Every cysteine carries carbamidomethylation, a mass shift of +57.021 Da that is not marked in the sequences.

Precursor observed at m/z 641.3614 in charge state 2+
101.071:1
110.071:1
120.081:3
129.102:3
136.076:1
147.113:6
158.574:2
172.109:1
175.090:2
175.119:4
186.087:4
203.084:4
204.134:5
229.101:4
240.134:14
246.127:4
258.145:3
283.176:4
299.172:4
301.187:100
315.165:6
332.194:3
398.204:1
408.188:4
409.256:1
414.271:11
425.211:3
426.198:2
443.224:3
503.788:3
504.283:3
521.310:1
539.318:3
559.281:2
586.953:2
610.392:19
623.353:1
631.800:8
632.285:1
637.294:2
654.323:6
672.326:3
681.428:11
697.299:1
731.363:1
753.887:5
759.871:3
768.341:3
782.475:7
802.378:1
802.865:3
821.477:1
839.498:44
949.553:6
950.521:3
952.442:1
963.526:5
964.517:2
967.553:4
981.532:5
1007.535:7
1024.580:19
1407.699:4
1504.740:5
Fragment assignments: 101.07: imm(Q), 129.10: y1-H2O, 147.11: y1, 186.09: int. GQ, 204.13: y2, 240.13: b3-H2O, 258.15: b3, 283.18: y3-H2O, 299.17: int. LGQ, 301.19: y3, 315.17: b4, 414.27: y4, 425.21: b5-H2O, 426.20: b5-NH3, 443.22: b5, 503.79: y11-H2O 2+, 504.28: y11-NH3 2+, 610.39: y6, 654.32: b8-H2O, 672.33: b8, 681.43: y7, 782.48: y8, 839.50: y9, 949.55: y10-H2O, 950.52: y10-NH3, 963.53: b11-H2O, 964.52: b11-NH3, 967.55: y10, 981.53: b11, 1024.58: y11
Putative IDs:
- GSLGQGTAPVLPGK: 99%
Modified residues: none; Formula: C56H96N16O18; Theoretical neutral mass: 1280.7089 Da; Precursor error: -0.5 ppm; Explained intensity: 77%; Cleavages seen: 10 of 13; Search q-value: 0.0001; Species: Homo sapiens; Precursor neutral mass: 1280.708 Da; Stretches of unproven order: G1-L3, P9-V10

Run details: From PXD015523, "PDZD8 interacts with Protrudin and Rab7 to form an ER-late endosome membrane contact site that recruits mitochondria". The sample was sourced from Homo sapiens. Protease used: trypsin. Acquisition was done on Q Exactive Plus. Fragments with a clear isotope pattern were recalculated as singly charged ions.